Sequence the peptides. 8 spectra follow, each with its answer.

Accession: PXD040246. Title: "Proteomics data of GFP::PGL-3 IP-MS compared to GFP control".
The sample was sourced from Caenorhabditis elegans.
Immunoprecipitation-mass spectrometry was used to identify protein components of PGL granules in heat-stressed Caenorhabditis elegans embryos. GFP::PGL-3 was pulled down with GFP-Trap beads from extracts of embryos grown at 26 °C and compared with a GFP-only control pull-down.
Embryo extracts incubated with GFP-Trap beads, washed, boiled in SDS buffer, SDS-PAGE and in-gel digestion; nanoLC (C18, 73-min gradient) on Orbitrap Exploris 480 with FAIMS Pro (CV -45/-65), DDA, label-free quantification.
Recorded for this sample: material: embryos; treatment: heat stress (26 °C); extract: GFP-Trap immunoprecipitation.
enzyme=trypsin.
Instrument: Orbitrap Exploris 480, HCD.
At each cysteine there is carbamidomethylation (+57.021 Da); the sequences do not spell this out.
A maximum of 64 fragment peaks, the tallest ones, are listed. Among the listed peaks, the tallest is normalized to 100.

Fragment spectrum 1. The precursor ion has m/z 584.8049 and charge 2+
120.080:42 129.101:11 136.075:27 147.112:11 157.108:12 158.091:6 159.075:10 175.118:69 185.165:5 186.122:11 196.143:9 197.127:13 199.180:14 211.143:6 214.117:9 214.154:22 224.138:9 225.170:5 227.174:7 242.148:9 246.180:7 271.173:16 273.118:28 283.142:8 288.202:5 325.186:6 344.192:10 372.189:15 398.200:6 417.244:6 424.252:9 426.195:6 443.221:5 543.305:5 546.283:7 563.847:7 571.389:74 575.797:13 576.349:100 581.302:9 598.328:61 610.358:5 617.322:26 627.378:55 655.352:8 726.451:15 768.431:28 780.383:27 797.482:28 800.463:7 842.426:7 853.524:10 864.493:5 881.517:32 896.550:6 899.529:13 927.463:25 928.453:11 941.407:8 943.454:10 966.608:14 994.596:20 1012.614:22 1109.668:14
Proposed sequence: QLFYANDAVK
P(correct): 99%
Labelled peaks: 120.080 [immonium F]; 129.101 [y(1)-H2O]; 136.075 [immonium Y]; 147.112 [y(1)]; 214.154 [a(2)]; 224.138 [b(2)-H2O]; 242.148 [b(2)]; 246.180 [y(2)]; 372.189 [b(3)-NH3]; 546.283 [y(5)]; 575.797 [precursor-H2O 2+]; 617.322 [y(6)]; 780.383 [y(7)]

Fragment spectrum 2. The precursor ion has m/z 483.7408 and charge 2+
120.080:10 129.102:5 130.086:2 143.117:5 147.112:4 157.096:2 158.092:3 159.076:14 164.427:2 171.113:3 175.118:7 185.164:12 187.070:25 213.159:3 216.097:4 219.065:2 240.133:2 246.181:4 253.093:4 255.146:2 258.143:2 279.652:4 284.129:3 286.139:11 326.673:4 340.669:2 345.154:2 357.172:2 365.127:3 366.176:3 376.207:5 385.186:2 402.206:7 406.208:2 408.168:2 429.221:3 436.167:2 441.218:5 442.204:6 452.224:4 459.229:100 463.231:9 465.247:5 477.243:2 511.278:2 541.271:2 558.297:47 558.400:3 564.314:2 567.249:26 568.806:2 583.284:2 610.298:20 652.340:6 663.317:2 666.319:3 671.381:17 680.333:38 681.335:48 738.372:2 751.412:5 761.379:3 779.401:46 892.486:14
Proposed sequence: DAVAFGCVK
P(correct): 99%
Labelled peaks: 120.080 [immonium F]; 129.102 [y(1)-H2O]; 130.086 [y(1)-NH3]; 147.112 [y(1)]; 159.076 [a(2)]; 187.070 [b(2)]; 246.181 [y(2)]; 258.143 [a(3)]; 286.139 [b(3)]; 357.172 [b(4)]; 365.127 [internal FGC]; 406.208 [y(3)]; 463.231 [y(4)]; 610.298 [y(5)]; 681.335 [y(6)]

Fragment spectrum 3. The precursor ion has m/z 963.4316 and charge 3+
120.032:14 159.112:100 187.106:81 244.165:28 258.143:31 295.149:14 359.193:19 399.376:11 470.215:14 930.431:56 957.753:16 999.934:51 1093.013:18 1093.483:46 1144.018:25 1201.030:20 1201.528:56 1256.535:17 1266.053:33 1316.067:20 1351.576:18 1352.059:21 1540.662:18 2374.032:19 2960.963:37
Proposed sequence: SVATEDTSVTEEVENTEHPTEEETPK
P(correct): 90%
Labelled peaks: 159.112 [a(2)]; 187.106 [b(2)]; 244.165 [y(2)]; 258.143 [b(3)]; 359.193 [b(4)]; 470.215 [b(5)-H2O]; 930.431 [y(8)]; 957.753 [precursor-NH3 3+]; 999.934 [y(17) 2+]; 1201.030 [y(21) 2+]; 1201.528 [y(21) 2+ M+1]; 1256.535 [y(22)-H2O 2+]; 1316.067 [y(23) 2+]; 1351.576 [y(24) 2+]; 1540.662 [y(13)]

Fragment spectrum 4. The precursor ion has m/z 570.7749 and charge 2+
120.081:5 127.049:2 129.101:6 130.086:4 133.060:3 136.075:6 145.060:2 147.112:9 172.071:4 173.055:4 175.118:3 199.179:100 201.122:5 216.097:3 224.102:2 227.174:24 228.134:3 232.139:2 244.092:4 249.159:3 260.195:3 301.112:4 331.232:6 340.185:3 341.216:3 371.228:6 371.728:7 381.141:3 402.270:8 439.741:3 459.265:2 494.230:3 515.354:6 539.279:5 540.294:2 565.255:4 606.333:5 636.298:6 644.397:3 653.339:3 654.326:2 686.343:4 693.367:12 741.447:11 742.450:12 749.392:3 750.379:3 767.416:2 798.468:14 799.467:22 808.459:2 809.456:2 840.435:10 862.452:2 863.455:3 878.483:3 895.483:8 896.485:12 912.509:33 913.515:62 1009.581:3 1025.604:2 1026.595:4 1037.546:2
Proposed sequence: GDQFSFNLGR
P(correct): 90%
Labelled peaks: 120.081 [immonium F]; 145.060 [a(2)]; 173.055 [b(2)]; 175.118 [y(1)]; 232.139 [y(2)]; 301.112 [b(3)]; 459.265 [y(4)]; 606.333 [y(5)]; 693.367 [y(6)]; 840.435 [y(7)]

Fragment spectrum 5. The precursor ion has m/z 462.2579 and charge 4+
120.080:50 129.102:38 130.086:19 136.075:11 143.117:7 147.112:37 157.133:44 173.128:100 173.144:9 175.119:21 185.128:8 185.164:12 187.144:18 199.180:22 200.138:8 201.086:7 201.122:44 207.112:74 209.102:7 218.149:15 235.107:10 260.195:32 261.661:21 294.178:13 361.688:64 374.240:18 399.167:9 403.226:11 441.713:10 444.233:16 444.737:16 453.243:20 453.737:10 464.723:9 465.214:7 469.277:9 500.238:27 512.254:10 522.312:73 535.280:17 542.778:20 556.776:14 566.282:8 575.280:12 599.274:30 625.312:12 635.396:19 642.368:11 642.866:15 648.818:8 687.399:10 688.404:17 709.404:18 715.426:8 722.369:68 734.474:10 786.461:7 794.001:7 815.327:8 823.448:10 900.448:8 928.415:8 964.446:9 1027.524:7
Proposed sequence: AIEAHPHENIVIPLHR
P(correct): 90%
Labelled peaks: 157.133 [a(2)]; 175.119 [y(1)]; 185.128 [b(2)]; 261.661 [y(4) 2+]; 500.238 [b(9) 2+]; 522.312 [y(4)]; 556.776 [b(10) 2+]; 635.396 [y(5)]; 734.474 [y(6)]

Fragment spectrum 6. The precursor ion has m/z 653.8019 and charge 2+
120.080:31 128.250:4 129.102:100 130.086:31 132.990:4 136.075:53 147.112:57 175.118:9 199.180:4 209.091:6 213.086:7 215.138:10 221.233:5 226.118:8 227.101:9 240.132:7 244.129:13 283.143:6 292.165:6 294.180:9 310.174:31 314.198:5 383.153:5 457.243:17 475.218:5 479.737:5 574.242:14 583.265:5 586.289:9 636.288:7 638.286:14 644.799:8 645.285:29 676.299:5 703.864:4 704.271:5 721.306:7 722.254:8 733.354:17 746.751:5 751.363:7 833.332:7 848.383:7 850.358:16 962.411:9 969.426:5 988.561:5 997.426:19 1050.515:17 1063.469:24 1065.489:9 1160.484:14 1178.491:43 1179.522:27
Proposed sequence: KDTNDFEFYK
P(correct): 99%
Labelled peaks: 120.080 [immonium F]; 129.102 [y(1)-H2O]; 130.086 [y(1)-NH3]; 136.075 [immonium Y]; 147.112 [y(1)]; 226.118 [b(2)-H2O]; 227.101 [b(2)-NH3]; 244.129 [b(2)]; 292.165 [y(2)-H2O]; 310.174 [y(2)]; 457.243 [y(3)]; 574.242 [b(5)]; 586.289 [y(4)]; 644.799 [precursor-H2O 2+]; 645.285 [precursor-NH3 2+]; 721.306 [b(6)]; 733.354 [y(5)]; 833.332 [b(7)-NH3]; 848.383 [y(6)]; 850.358 [b(7)]; 962.411 [y(7)]; 969.426 [a(8)]; 997.426 [b(8)]; 1063.469 [y(8)]; 1160.484 [b(9)]; 1178.491 [y(9)]

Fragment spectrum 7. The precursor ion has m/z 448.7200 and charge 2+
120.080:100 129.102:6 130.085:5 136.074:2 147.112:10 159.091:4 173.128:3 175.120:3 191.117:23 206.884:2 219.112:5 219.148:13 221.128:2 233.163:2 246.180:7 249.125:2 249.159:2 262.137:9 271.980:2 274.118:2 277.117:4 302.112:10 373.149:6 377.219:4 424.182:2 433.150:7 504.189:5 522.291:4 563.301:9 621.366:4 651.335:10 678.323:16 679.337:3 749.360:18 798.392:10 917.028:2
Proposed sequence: FADWMVK
P(correct): 99%
Labelled peaks: 120.080 [immonium F]; 129.102 [y(1)-H2O]; 130.085 [y(1)-NH3]; 147.112 [y(1)]; 159.091 [immonium W]; 191.117 [a(2)]; 219.112 [b(2)]; 246.180 [y(2)]; 274.118 [internal DW-CO]; 302.112 [internal DW]; 373.149 [internal ADW]; 377.219 [y(3)]; 433.150 [internal DWM]; 504.189 [internal ADWM]; 563.301 [y(4)]; 678.323 [y(5)]; 749.360 [y(6)]

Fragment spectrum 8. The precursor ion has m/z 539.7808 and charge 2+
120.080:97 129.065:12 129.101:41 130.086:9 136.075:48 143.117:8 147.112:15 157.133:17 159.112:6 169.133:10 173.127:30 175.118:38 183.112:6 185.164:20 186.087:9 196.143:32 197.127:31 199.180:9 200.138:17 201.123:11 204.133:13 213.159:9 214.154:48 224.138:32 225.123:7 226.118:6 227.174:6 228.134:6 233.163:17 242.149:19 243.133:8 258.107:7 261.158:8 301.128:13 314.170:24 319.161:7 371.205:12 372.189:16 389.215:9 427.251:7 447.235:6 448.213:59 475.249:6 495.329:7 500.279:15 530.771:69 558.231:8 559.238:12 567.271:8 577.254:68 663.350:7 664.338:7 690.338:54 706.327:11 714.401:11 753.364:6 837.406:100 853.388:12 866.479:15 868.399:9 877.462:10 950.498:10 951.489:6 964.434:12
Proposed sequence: QLFLEGTDR
P(correct): 99%
Labelled peaks: 120.080 [immonium F]; 175.118 [y(1)]; 214.154 [a(2)]; 224.138 [b(2)-H2O]; 225.123 [b(2)-NH3]; 233.163 [internal LF-CO]; 242.149 [b(2)]; 243.133 [internal LE]; 261.158 [internal LF]; 371.205 [b(3)-H2O]; 372.189 [b(3)-NH3]; 389.215 [b(3)]; 448.213 [y(4)]; 530.771 [precursor-H2O 2+]; 559.238 [y(5)-H2O]; 577.254 [y(5)]; 690.338 [y(6)]; 837.406 [y(7)]; 950.498 [y(8)]